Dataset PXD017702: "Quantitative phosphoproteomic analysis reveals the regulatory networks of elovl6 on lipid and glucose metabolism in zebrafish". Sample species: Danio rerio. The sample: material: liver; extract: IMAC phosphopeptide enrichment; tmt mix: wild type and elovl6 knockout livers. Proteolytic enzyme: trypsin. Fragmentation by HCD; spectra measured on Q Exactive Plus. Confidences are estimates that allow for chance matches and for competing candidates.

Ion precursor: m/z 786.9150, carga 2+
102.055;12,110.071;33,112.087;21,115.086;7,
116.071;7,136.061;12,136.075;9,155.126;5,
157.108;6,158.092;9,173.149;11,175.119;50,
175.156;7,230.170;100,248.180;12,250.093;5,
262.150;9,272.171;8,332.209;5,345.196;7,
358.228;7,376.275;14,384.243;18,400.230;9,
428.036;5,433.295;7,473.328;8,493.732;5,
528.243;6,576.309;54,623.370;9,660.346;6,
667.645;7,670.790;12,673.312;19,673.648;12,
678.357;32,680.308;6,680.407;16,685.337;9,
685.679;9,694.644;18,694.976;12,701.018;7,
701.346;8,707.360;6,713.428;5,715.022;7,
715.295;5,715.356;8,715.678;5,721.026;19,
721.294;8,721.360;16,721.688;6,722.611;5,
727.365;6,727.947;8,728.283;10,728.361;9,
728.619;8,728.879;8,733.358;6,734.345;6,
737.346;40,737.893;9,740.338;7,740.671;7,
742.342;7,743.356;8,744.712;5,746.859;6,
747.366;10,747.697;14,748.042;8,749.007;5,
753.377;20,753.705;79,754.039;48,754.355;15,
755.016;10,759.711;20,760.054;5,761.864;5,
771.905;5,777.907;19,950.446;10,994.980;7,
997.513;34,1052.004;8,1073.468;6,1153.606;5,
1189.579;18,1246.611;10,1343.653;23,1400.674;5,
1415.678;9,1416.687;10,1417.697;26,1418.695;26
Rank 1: (tmt)-PGPAASATN(deam)VGASSR [almost certain]
Modifications: a TMT 6/10/11-plex tag on the N-terminus and deamidation on N9; Precursor error: +3.1 ppm; Intensity explained: 27%; Bond coverage: 6 of 14; Protein: Protein transport protein Sec61 subunit beta (sec61b, Q6DGH3); Position in protein: 2-16; Organism: Danio rerio; Observed mass: 1571.815 Da
Explained peaks: 175.119 = y1; 262.150 = y2; 576.309 = y6; 950.446 = y10; 1189.579 = y13; 384.243 = b2; 623.370 = b5; 997.513 = b9; 1153.606 = b11; 157.108 = y1-H2O; 158.092 = y1-NH3; 777.907 = p-H2O^2+; 112.087 = immonium R-NH3; 230.170 = intact tag